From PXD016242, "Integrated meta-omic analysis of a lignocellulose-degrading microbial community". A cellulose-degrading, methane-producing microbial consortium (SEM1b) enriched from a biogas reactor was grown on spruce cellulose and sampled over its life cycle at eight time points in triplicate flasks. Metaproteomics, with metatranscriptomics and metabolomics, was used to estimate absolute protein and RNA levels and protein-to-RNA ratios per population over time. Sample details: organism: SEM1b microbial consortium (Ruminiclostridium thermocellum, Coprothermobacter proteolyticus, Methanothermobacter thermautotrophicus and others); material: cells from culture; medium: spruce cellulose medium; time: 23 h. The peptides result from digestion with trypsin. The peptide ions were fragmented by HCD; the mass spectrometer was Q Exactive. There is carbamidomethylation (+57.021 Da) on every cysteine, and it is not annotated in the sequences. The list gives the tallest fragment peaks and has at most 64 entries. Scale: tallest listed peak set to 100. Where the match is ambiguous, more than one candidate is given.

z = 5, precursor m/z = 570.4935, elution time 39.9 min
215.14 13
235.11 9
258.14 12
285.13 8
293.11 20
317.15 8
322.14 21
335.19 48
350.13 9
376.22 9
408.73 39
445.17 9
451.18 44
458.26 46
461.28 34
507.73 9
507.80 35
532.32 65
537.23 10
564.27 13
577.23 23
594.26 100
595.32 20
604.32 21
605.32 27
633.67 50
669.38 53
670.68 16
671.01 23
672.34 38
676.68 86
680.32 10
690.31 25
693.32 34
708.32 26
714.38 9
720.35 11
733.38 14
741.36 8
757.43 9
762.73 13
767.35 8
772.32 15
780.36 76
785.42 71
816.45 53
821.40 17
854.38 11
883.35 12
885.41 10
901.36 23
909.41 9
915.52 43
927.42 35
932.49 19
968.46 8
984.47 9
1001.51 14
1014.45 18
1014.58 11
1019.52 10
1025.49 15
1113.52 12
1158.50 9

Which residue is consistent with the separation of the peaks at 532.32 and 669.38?
Difference 137.06, in line with histidine (H) (residue mass 137.06).

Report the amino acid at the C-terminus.
That is arginine (R).

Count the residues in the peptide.
26 residues long.

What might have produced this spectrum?
1. TGYEISGIEDAERDANIVVFHAGTKR, 99%

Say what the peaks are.
internal-ISG	258.14
internal-FH	285.13
internal-YE	293.11
b3	322.14
y6²⁺	335.19
internal-GYE	350.13
y7²⁺	408.73
b4	451.18
y8²⁺	458.26
y4	461.28
y9²⁺	507.80
y5	532.32
b5	564.27
y16³⁺	595.32
y17³⁺	633.67
y6	669.38
y18³⁺	676.68
a7	680.32
b7-H2O	690.31
b7	708.32
y19³⁺	714.38
y20³⁺	733.38
y7	816.45
b8	821.40
b17-NH3²⁺	909.41
y8	915.52
y9	1014.58

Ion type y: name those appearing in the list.
y4, y5, y6, y7, y8, y9, y16, y17, y18, y19 and y20.